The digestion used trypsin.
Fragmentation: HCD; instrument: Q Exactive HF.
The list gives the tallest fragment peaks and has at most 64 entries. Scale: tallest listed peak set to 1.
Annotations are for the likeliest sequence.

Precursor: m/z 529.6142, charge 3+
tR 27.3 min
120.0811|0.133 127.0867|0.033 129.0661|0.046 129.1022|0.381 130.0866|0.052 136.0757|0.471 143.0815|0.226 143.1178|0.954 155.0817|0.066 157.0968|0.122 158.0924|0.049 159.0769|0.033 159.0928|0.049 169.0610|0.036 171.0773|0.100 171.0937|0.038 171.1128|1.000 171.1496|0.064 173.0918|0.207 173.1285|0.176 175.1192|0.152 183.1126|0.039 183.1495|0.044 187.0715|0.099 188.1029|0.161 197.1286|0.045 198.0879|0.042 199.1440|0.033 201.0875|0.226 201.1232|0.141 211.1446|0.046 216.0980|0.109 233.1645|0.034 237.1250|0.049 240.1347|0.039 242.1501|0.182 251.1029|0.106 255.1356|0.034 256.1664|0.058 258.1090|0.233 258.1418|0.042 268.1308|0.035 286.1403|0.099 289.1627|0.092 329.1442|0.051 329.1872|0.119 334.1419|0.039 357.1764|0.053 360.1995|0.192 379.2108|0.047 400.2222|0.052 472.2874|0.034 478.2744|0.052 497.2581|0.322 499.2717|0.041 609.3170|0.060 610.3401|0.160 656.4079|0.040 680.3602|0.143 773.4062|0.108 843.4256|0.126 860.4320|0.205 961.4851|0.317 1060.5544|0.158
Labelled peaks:
ion	m/z
y1 +R	175.12
y3 +GG	289.16
y4 +A	360.20
y5 +H	497.26
y6 +I	610.34
y7 +Y	773.41
y8 +S	860.43
y9 +T	961.49
y10 +V	1060.55
b2 +VA	171.11
b3 +A	242.15
y1-NH3	158.09
a2	143.12
int AG	129.07
int GV-CO	129.10
int AA	143.08
int GV	157.10
int EG-CO	159.08
int EG-H2O	169.06
int VV-CO	171.15
int AE-CO	173.09
int VT-CO	173.13
int VT-H2O	183.11
int EG	187.07
int VV	199.14
int AE	201.09
int VT	201.12
int SY	251.10
int GVV	256.17
int AEG	258.11
int EGV-H2O	268.13
int EGV	286.14
int AAEG	329.14
int AEGV	357.18
immonium Y	136.08
ID: VAAEGVVTSYIHAGGR
Match confidence: firm, 99%
Mass error: -0.3 ppm
Backbone bonds with an ion: 11 of 15
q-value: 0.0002
Observed mass: 1585.821 Da
Likely also present: NTYAMVGFR (2+, m/z 529.76): b2 216.10, y3 379.21, y4 478.27, y5 609.32, y6 680.36